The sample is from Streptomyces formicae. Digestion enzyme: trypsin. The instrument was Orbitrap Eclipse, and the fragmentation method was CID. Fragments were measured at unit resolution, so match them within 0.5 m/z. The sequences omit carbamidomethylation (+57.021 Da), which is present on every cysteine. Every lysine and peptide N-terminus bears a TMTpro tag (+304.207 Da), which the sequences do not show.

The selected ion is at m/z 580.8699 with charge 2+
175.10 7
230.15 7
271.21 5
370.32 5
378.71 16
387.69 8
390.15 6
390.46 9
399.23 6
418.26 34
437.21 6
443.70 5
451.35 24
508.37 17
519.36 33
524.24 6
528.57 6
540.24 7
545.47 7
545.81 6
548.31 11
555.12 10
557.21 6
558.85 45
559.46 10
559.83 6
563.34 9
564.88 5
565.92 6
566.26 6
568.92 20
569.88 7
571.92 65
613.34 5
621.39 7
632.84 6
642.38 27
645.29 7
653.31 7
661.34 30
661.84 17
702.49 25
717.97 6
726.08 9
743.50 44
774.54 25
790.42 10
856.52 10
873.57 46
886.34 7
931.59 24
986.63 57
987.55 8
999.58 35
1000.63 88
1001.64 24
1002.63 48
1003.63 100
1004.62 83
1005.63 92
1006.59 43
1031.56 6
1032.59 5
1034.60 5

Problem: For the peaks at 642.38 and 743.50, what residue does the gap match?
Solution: The spacing comes out at 101.12. That corresponds to threonine (T), residue mass 101.05.

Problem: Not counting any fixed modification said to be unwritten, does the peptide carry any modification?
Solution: No, nothing to report.

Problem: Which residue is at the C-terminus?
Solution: R (arginine).

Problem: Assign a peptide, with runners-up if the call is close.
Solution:
1) LTPSAVLR (prob. 99%)

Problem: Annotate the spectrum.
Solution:
y1 175.10
y2-NH3 271.21
y3-NH3 370.32
a1 390.46
b1 418.26
b2 519.36
y5 545.47
p-H2O²⁺ 571.92
y6 642.38
y7 743.50
b5 774.54
b6 873.57
b7 986.63
b7 iso1 987.55